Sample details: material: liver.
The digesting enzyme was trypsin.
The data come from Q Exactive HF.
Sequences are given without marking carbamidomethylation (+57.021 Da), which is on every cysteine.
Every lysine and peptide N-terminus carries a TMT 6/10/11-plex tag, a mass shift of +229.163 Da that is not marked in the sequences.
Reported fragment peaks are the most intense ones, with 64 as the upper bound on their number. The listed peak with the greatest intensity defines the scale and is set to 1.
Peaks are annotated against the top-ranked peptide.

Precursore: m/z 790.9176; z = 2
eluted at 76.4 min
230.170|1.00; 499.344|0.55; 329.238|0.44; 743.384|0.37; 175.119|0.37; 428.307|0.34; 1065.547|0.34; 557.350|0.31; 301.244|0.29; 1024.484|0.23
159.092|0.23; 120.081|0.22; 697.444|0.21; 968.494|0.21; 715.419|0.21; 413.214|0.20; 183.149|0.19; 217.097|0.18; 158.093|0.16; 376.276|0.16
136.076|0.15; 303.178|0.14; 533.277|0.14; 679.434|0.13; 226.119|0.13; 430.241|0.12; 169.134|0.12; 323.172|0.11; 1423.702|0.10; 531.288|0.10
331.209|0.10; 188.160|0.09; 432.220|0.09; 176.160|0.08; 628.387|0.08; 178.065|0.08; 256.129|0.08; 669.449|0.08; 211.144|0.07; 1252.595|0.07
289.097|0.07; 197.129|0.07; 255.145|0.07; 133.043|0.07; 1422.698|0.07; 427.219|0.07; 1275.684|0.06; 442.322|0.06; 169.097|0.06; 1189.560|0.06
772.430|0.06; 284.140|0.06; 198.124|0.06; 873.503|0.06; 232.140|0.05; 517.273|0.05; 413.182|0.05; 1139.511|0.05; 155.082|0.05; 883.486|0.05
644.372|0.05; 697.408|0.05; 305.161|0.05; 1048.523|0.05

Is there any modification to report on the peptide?
No modifications to list.

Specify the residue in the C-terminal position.
It is arginine (R).

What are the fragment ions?
| m/z | ion |
|---|---|
| 175.12 | y1+ |
| 430.24 | y4+ |
| 517.27 | y5+ |
| 1024.48 | y9+ |
| 1139.51 | y10+ |
| 1252.60 | y11+ |
| 329.24 | b1+ |
| 442.32 | b2+ |
| 557.35 | b3+ |
| 628.39 | b4+ |
| 715.42 | b5+ |
| 158.09 | y1-NH3+ |
| 413.21 | y4-NH3+ |
| 697.41 | b5-H2O+ |
| 883.49 | b6-H2O+ |
| 301.24 | a1+ |
| 256.13 | internal PGT |
| 136.08 | imm Y |
| 159.09 | imm W |
| 230.17 | tag ion |

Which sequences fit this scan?
1. VLDASWYSPGTR | secure

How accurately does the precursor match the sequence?
The mass error is +0.6 ppm, as the calculated m/z is 790.9171.